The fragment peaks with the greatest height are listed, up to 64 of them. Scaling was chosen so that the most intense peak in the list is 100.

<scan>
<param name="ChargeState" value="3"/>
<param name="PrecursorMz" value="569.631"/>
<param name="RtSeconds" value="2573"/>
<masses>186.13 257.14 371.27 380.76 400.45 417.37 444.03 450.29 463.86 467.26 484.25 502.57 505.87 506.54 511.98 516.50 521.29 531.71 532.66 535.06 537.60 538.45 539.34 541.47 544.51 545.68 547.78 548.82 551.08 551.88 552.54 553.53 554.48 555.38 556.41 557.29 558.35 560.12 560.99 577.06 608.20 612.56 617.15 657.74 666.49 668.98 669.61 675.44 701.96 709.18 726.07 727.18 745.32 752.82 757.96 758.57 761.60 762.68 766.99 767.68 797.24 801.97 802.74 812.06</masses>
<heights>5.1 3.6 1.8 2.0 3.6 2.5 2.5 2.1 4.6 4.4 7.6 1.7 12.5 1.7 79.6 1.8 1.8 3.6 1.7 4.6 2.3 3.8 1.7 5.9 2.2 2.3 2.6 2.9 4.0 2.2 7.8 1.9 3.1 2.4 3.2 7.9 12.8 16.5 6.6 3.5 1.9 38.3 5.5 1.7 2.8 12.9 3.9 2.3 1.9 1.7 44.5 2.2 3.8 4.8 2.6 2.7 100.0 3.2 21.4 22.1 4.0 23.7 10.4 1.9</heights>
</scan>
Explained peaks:
y(9)++	541.47
y(11)++ +AA	612.56
y(12)++ +L	668.98
y(13)++ +N	726.07
y(14)++ +A	761.60
b(2)+ +NA	186.13
b(3)+ +A	257.14
b(5)+ +NL	484.25
b(15)++	766.99
b(5)-NH3+	467.26
Top hit: NAANLAADTANTYKLR
Confidence: secure, 99%
Modifications: none
Chemical formula: C72H119N23O25
Calculated mass: 1705.8747 Da
Explained intensity: 43%
Bond coverage: 6 of 15
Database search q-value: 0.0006

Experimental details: The biological material was derived from Magallana gigas. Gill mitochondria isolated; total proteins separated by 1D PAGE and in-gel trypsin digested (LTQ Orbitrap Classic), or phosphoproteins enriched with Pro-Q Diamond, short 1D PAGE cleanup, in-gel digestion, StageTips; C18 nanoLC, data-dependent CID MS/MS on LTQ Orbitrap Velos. The proteins underwent trypsin digestion. Frag. method: CID. Low-resolution MS/MS; allow 0.5 m/z on fragment masses.